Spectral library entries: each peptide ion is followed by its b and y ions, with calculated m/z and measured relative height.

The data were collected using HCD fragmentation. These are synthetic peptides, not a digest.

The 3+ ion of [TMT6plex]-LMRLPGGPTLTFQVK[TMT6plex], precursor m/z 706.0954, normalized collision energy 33
376.276 = 100 "y(1)"
475.344 = 100 "y(2)"
576.842 = 33 "b(9)++"
603.403 = 67 "y(3)"
633.384 = 67 "b(10)++"
683.908 = 100 "b(11)++"
750.471 = 67 "y(4)"
757.442 = 33 "b(12)++"
821.471 = 67 "b(13)++"
851.519 = 33 "y(5)"

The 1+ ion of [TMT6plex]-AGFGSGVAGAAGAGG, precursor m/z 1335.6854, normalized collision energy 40
133.061 = 3 "y(2)"
204.098 = 1 "y(3)"
301.207 = 65 "b(1)"
358.229 = 74 "b(2)"
403.194 = 3 "y(6)"
505.297 = 42 "b(3)"
562.319 = 43 "b(4)"
649.351 = 66 "b(5)"
706.372 = 100 "b(6)"
805.441 = 37 "b(7)"
876.478 = 24 "b(8)"
933.499 = 27 "b(9)"
1004.536 = 7 "b(10)"
1075.573 = 2 "b(11)"

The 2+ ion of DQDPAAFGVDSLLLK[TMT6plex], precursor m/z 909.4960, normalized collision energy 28
244.093 = 19 "b(2)"
359.120 = 29 "b(3)"
376.276 = 97 "y(1)"
456.173 = 7 "b(4)"
489.360 = 71 "y(2)"
527.210 = 9 "b(5)"
598.247 = 29 "b(6)"
602.444 = 49 "y(3)"
715.528 = 13 "y(4)"
730.440 = 18 "y(12)++"
745.315 = 21 "b(7)"
802.337 = 4 "b(8)"
802.560 = 44 "y(5)"
917.587 = 61 "y(6)"
1016.655 = 19 "y(7)"
1073.677 = 100 "y(8)"
1220.745 = 68 "y(9)"
1291.782 = 26 "y(10)"
1329.632 = 3 "b(13)"
1362.819 = 8 "y(11)"
1442.716 = 4 "b(14)"
1459.872 = 10 "y(12)"

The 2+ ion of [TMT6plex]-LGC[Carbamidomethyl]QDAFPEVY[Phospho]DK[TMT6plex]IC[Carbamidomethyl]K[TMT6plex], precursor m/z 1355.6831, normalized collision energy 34
343.254 = 21 "b(1)"
376.276 = 21 "y(1)"
400.276 = 10 "b(2)"
536.306 = 24 "y(2)"
560.306 = 10 "b(3)"
649.390 = 11 "y(3)"
688.365 = 12 "b(4)"
803.392 = 100 "b(5)"
845.438 = 12 "y(9)++"
874.429 = 46 "b(6)"
918.972 = 3 "y(10)++"
954.491 = 7 "y(11)++"
1006.648 = 46 "y(4)"
1021.497 = 61 "b(7)"
1031.491 = 3 "b(13)++"
1088.034 = 4 "b(14)++"
1118.550 = 1 "b(8)"
1121.675 = 5 "y(5)"
1168.049 = 2 "b(15)++"
1184.560 = 4 "y(15)++"
1247.593 = 7 "b(9)"
1346.661 = 12 "b(10)"
1364.705 = 3 "y(6)"
1463.773 = 2 "y(7)"
1689.869 = 10 "y(9)"
1704.718 = 2 "b(12)"
1907.974 = 3 "y(11)"

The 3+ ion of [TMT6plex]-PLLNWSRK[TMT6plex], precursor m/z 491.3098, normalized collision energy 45
266.692 = 2 "y(2)++"
310.208 = 4 "y(3)++"
327.223 = 7 "b(1)"
376.276 = 88 "y(1)"
403.248 = 5 "y(4)++"
440.307 = 100 "b(2)"
460.269 = 3 "y(5)++"
516.811 = 5 "y(6)++"
548.827 = 4 "b(7)++"
553.391 = 51 "b(3)"
573.353 = 8 "y(7)++"
619.409 = 5 "y(3)"
667.434 = 52 "b(4)"
805.488 = 6 "y(4)"
853.513 = 3 "b(5)"
919.531 = 9 "y(5)"
1032.615 = 8 "y(6)"
1145.699 = 9 "y(7)"

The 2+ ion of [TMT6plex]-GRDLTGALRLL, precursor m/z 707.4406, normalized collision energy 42
132.102 = 11 "y(1)"
245.186 = 27 "y(2)"
287.192 = 19 "b(1)"
386.729 = 6 "b(5)++"
415.240 = 16 "b(6)++"
443.293 = 38 "b(2)"
450.759 = 52 "b(7)++"
507.301 = 47 "b(8)++"
514.371 = 8 "y(4)"
558.320 = 55 "b(3)"
564.348 = 100 "y(10)++"
585.351 = 70 "b(9)++"
641.893 = 22 "b(10)++"
671.404 = 6 "b(4)"
743.477 = 36 "y(7)"
772.451 = 3 "b(5)"
829.473 = 14 "b(6)"
856.561 = 86 "y(8)"
900.510 = 34 "b(7)"
971.588 = 36 "y(9)"
1013.594 = 33 "b(8)"

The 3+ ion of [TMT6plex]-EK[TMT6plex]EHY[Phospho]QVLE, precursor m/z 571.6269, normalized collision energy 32
148.060 = 18 "y(1)"
261.145 = 24 "y(2)"
423.260 = 6 "b(3)++"
491.790 = 31 "b(4)++"
613.305 = 37 "b(5)++"
677.334 = 100 "b(6)++"
677.834 = 65 "y(8)++"
726.868 = 84 "b(7)++"
783.410 = 12 "b(8)++"

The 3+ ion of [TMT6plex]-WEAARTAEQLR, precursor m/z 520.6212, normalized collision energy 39
175.119 = 100 "y(1)"
273.156 = 3 "y(4)++"
288.203 = 9 "y(2)"
308.674 = 3 "y(5)++"
416.262 = 40 "y(3)"
422.237 = 22 "b(5)++"
437.249 = 4 "y(7)++"
472.761 = 10 "b(6)++"
508.280 = 62 "b(7)++"
545.304 = 64 "y(4)"
572.801 = 72 "b(8)++"
616.341 = 55 "y(5)"
636.830 = 44 "b(9)++"
687.366 = 13 "b(4)"
693.372 = 15 "b(10)++"
717.389 = 32 "y(6)"
1144.607 = 1 "y(10)"

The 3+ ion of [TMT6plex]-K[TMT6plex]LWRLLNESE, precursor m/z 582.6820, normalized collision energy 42
148.060 = 100 "y(1)"
235.092 = 61 "y(2)"
294.218 = 39 "b(1)++"
350.760 = 39 "b(2)++"
443.799 = 43 "b(3)++"
521.850 = 22 "b(4)++"
578.392 = 18 "b(5)++"
587.428 = 16 "b(1)"
634.934 = 18 "b(6)++"
691.955 = 45 "b(7)++"
700.512 = 4 "b(2)"
756.477 = 16 "b(8)++"
860.447 = 6 "y(7)"
886.591 = 4 "b(3)"
1046.526 = 8 "y(8)"
1159.611 = 12 "y(9)"

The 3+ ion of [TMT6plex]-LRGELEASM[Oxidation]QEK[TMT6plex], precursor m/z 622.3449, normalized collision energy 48
250.181 = 15 "b(2)++"
253.163 = 5 "y(2)++"
278.692 = 7 "b(3)++"
343.213 = 74 "b(4)++"
343.254 = 22 "b(1)"
376.276 = 100 "y(1)"
399.755 = 15 "b(5)++"
464.277 = 60 "b(6)++"
499.355 = 8 "b(2)"
499.795 = 15 "b(7)++"
505.318 = 46 "y(2)"
543.311 = 10 "b(8)++"
556.377 = 3 "b(3)"
633.377 = 17 "y(3)"
685.419 = 19 "b(4)"
798.503 = 6 "b(5)"
927.546 = 15 "b(6)"
998.583 = 5 "b(7)"
1085.615 = 2 "b(8)"

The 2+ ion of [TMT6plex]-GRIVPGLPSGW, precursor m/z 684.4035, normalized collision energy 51
205.097 = 73 "y(1)"
262.119 = 44 "y(2)"
287.192 = 25 "b(1)"
349.151 = 9 "y(3)"
376.753 = 7 "b(5)++"
405.263 = 29 "b(6)++"
443.293 = 100 "b(2)"
446.203 = 13 "y(4)"
556.377 = 16 "b(3)"
616.309 = 5 "y(6)"
655.445 = 22 "b(4)"
752.498 = 11 "b(5)"
809.519 = 47 "b(6)"

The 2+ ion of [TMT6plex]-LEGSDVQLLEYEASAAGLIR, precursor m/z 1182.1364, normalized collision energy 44
175.119 = 37 "y(1)"
288.203 = 4 "y(2)"
343.254 = 34 "b(1)"
401.287 = 3 "y(3)"
458.309 = 8 "y(4)"
472.297 = 28 "b(2)"
600.383 = 6 "y(6)"
616.350 = 9 "b(4)"
687.415 = 7 "y(7)"
731.377 = 100 "b(5)"
758.452 = 21 "y(8)"
830.446 = 26 "b(6)"
887.495 = 4 "y(9)"
958.504 = 49 "b(7)"
1050.558 = 15 "y(10)"
1071.588 = 18 "b(8)"
1179.600 = 7 "y(11)"
1184.672 = 6 "b(9)"
1292.684 = 8 "y(12)"
1313.715 = 6 "b(10)"
1405.769 = 6 "y(13)"
1476.778 = 1 "b(11)"
1533.827 = 2 "y(14)"
1632.896 = 9 "y(15)"
1747.922 = 1 "y(16)"
1891.976 = 3 "y(18)"

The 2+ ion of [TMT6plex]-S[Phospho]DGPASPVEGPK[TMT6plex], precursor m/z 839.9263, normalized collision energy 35
376.276 = 36 "y(1)"
397.169 = 13 "b(1)"
473.328 = 50 "y(2)"
512.195 = 28 "b(2)"
530.350 = 100 "y(3)"
569.217 = 11 "b(3)"
659.393 = 44 "y(4)"
737.307 = 7 "b(5)"
758.461 = 10 "y(5)"
824.339 = 3 "b(6)"
855.514 = 77 "y(6)"
942.546 = 23 "y(7)"
1013.583 = 5 "y(8)"
1020.460 = 3 "b(8)"
1110.636 = 13 "y(9)"
1167.657 = 36 "y(10)"
1282.684 = 4 "y(11)"

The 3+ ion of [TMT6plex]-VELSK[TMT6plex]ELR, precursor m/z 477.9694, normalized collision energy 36
175.119 = 54 "y(1)"
288.203 = 92 "y(2)"
329.239 = 11 "b(1)"
458.281 = 22 "b(2)"
487.813 = 14 "y(6)++"
508.331 = 32 "b(5)++"
552.335 = 11 "y(7)++"
571.365 = 8 "b(3)"
572.853 = 100 "b(6)++"
629.395 = 22 "b(7)++"
1103.662 = 3 "y(7)"